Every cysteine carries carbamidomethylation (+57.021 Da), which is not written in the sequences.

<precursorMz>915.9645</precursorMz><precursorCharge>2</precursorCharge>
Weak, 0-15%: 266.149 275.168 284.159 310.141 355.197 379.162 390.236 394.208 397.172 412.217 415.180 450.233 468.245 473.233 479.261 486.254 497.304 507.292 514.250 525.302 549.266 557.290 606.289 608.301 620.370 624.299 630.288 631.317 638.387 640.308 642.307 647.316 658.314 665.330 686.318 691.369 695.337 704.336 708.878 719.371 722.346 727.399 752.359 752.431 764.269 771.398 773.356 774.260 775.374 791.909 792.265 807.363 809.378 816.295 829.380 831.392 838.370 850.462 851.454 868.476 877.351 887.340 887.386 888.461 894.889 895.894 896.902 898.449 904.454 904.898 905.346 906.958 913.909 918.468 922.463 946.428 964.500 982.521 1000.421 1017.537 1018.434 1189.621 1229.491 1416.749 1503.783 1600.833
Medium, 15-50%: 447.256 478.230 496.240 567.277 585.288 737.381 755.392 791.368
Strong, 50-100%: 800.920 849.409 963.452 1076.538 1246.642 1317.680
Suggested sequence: ETPSVAGIINPGSEGFQK
Estimated probability: 0.99
Modified residues: none | Theoretical neutral mass: 1829.9159 Da | Mass error: -0.8 ppm | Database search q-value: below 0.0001
Marked peaks:
800.92: y16++
849.41: y8+
1076.54: y10+
1317.68: y13+
963.45: y9+
1246.64: y12+
496.24: b5-H2O+
567.28: b6-H2O+
755.39: b8+
737.38: b8-H2O+
585.29: b6+
868.48: b9+
1189.62: y11+
982.52: b10+
514.25: b5+
397.17: b4-H2O+
525.30: int. PSVAGI
624.30: b7-H2O+
906.96: precursor-H2O++
642.31: b7+
850.46: b9-H2O+
479.26: y4+
266.15: int. PSV-H2O
355.20: int. PSVA
1600.83: y16+
1416.75: y14+
791.91: y16-H2O++
412.22: int. PSVAG
1503.78: y15+
284.16: int. PSV
415.18: b4+
695.34: y6+
752.36: y7+
831.39: y8-H2O+
608.30: y5+
946.43: y9-NH3+
727.40: a8+
275.17: y2+
708.88: y14++
310.14: b3-H2O+
486.25: a5+
557.29: a6+

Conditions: The sample was sourced from Arabidopsis thaliana. The sample: extract: IgG bead affinity purification, in-gel tryptic digest. The proteins underwent trypsin digestion. The mass spectrometer was maXis.